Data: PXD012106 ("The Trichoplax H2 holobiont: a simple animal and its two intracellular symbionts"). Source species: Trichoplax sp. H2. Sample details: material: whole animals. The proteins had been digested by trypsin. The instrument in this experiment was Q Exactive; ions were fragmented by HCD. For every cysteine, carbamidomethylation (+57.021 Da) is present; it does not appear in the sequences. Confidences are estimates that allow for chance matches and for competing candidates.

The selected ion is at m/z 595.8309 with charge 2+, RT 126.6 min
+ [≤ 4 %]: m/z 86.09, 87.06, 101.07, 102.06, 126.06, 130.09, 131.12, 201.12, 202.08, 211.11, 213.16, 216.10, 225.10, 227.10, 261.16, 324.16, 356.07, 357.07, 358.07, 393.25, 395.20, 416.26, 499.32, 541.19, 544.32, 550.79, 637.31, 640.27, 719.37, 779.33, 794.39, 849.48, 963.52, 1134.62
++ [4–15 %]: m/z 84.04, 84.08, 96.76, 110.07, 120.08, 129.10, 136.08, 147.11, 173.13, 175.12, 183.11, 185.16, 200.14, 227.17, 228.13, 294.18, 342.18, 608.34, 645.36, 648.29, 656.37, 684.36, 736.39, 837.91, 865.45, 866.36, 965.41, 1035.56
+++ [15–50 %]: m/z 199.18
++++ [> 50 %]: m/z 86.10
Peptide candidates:
- INNLQSGAVFK, almost certain, 99%
Chemical formula: C53H87N15O16 | Theoretical neutral mass: 1189.6455 Da | Error: +1.4 ppm | Cleavages seen: 8 of 10 | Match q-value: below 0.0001 | Neutral mass: 1189.647 Da
Peak identities: [(86.10, "L/I immonium"), (228.13, "b2"), (129.10, "y1-H2O"), (147.11, "y1"), (84.08, "K-NH3 immonium"), (120.08, "F immonium"), (294.18, "y2"), (736.39, "y7"), (84.04, "Q-NH3 immonium"), (200.14, "a2"), (342.18, "b3"), (608.34, "y6"), (849.48, "y8"), (130.09, "y1-NH3"), (216.10, "int. QS"), (963.52, "y9"), (719.37, "y7-NH3"), (211.11, "b2-NH3"), (87.06, "N immonium"), (261.16, "y5 2+"), (101.07, "Q immonium"), (393.25, "y3")]
Apparently also in the isolation window: ISNDSHVGLGYTQQLR [z=3] - y1 175.12, b2 201.12, y3 416.26, y4 544.32, y5 645.36, y7 865.45, y9 1035.56, y10 1134.62